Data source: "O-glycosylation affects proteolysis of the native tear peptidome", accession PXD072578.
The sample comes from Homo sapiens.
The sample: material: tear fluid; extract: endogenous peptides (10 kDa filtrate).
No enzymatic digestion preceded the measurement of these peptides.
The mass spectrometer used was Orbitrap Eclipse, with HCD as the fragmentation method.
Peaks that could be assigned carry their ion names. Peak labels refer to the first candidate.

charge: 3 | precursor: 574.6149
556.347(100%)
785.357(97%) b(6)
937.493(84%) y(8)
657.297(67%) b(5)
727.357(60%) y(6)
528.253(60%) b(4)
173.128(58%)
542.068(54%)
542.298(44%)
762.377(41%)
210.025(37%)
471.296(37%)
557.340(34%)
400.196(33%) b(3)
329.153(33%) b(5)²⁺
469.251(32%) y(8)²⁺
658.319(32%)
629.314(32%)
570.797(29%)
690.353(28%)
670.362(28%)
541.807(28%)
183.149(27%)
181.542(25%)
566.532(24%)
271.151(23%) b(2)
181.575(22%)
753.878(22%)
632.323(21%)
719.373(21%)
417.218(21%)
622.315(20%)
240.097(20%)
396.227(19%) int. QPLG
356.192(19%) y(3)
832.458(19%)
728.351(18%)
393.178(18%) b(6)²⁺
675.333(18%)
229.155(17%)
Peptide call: RNEQEQPLGQWHLS (0.99)
Modifications: none; Molecular formula: C74H112N24O24; Calculated monoisotopic mass: 1720.8281 Da; Species: Homo sapiens; Stretches of unproven order: R1-N2, P7-L8, G9-W11, H12-S14